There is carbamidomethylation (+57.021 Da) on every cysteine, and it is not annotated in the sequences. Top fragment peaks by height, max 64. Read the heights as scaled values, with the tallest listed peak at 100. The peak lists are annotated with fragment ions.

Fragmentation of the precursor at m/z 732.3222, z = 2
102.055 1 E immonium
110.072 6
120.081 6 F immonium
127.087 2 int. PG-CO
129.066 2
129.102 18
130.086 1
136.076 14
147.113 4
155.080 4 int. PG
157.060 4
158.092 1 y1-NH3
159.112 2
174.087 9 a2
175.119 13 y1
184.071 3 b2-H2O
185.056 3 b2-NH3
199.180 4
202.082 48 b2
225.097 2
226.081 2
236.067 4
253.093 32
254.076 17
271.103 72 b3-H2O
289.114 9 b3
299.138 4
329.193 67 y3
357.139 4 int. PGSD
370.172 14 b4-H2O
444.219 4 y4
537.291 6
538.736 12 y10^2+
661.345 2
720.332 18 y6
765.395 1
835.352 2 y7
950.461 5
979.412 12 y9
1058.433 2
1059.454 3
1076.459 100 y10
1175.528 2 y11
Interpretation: NSSVPGSDFEDGPR (99%)
Modified residues: none
Molecular formula: C60H90N18O25
Error: -1.8 ppm
Cleavages seen: 9 of 13
Neutral mass: 1462.630 Da

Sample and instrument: Source species: Arabidopsis thaliana. Liquid-grown seedling roots treated with NAA; DTSSP crosslinking, microsome solubilisation in CHAPS, anti-GFP magnetic bead co-IP; short SDS-PAGE, in-gel trypsin digestion; C18 nanoLC 60 min gradient, Q Exactive HF, top-12 HCD. Sample conditions: strain: Col-0; material: roots; treatment: naphthyl acetic acid; dose: 5 µM; time: 3 days after treatment (17 days growth); medium: 0.3x Murashige and Skoog, 1% sucrose, liquid; extract: anti-GFP co-immunoprecipitation of crosslinked microsomes. The proteins had been digested by trypsin.